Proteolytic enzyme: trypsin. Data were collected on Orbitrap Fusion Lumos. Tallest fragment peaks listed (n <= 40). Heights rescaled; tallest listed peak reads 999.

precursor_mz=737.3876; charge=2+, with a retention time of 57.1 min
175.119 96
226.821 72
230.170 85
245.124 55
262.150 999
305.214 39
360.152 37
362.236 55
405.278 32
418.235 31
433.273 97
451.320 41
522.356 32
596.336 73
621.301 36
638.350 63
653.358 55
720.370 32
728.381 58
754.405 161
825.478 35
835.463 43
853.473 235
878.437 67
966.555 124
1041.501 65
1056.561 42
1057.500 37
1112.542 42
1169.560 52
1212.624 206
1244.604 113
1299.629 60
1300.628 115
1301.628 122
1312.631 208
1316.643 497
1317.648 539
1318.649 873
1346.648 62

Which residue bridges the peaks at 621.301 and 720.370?
For a gap of 99.069, the match is valine (V), with residue mass 99.068.

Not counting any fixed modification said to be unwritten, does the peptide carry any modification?
Yes. Modification(s): a TMTpro tag on the N-terminus.

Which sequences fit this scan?
[+304.2071]-GAYGTVIMDSR (very strong)

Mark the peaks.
{"175.119": "y1", "262.150": "y2", "621.301": "y5", "720.370": "y6", "878.437": "y8", "1041.501": "y9", "1112.542": "y10", "362.236": "b1", "433.273": "b2", "596.336": "b3", "653.358": "b4", "754.405": "b5", "853.473": "b6", "966.555": "b7", "1212.624": "b9", "245.124": "y2-NH3", "360.152": "y3-NH3", "835.463": "b6-H2O", "405.278": "a2", "825.478": "a6", "728.381": "precursor-H2O++", "305.214": "cleaved tag"}

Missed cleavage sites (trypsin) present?
Zero missed sites.

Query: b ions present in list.
b1, b2, b3, b4, b5, b6, b7 and b9.